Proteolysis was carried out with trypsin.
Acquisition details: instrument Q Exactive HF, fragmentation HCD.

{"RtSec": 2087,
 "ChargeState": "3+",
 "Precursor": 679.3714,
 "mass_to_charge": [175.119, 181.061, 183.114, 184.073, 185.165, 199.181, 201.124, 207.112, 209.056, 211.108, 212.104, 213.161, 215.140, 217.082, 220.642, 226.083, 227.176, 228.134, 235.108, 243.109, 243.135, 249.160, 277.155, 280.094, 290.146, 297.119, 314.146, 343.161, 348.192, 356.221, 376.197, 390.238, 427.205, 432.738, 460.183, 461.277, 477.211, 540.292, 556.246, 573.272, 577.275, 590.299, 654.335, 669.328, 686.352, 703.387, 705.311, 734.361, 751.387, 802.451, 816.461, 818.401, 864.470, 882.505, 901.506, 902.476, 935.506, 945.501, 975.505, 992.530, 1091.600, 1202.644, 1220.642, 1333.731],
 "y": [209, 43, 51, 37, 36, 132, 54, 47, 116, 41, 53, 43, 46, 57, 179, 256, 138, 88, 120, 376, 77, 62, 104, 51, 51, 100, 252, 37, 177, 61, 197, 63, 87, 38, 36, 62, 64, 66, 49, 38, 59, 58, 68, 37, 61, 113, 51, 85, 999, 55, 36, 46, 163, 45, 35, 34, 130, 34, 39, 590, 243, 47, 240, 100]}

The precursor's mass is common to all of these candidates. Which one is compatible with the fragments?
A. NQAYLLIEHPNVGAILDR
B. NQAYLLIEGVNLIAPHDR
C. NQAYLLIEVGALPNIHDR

NQAYLLIEVGALPNIHDR, candidate C. Matched ions (b and y): 12 for A, 14 for B and 21 for C.

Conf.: 99%
Ions assigned: 175.119 is y1 | 199.181 is int(LL-CO) | 207.112 is int(AY-CO) | 212.104 is int(PN) | 215.140 is int(IE-CO) | 226.083 is b2-NH3 | 227.176 is int(LL) | 228.134 is int(NI) | 235.108 is int(AY) | 243.109 is b2 | 243.135 is int(IE) | 249.160 is int(YL-CO) | 277.155 is int(YL) | 290.146 is y2 | 297.119 is b3-NH3 | 314.146 is b3 | 348.192 is int(AYL) | 356.221 is int(LIE) | 376.197 is y6^2 | 390.238 is int(YLL) | 427.205 is y3 | 432.738 is y7^2 | 460.183 is b4-NH3 | 461.277 is int(AYLL) | 477.211 is b4 | 540.292 is y4 | 573.272 is b5-NH3 | 577.275 is int(PNIHD) | 590.299 is b5 | 654.335 is y5 | 686.352 is b6-NH3 | 703.387 is b6 | 734.361 is y6-NH3 | 751.387 is y6 | 816.461 is b7 | 864.470 is y7 | 935.506 is y8 | 945.501 is b8 | 975.505 is y9-NH3 | 992.530 is y9 | 1091.600 is y10 | 1202.644 is y11-H2O | 1220.642 is y11 | 1333.731 is y12